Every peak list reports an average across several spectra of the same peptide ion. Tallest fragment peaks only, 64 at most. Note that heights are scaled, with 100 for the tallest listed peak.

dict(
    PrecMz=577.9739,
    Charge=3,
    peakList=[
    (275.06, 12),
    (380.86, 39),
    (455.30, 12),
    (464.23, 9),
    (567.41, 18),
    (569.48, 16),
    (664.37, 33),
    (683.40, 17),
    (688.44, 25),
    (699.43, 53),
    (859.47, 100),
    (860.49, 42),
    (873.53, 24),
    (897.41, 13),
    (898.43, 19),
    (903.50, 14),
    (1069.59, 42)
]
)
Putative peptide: RHLQQPLC(+57.02)NIPEAR
ID confidence: 90%
Mods: carbamidomethylation on C8
Molecular formula: C73H122N26O21S
Monoisotopic mass: 1730.8999 Da
Bond coverage: 4 of 13
Taxon: Escherichia coli
Order not shown by the fragments: R1-Q5, N9-R14
Annotation: 380.86 b6++, 455.30 y4-NH3, 567.41 y5-H2O, 699.43 y6, 859.47 y7, 860.49 y7 isotope, 873.53 b7, 1069.59 y9

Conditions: Organism of origin: Escherichia coli. For these spectra the fragmentation method was HCD. MS2 resolution: low (0.5 m/z tolerance).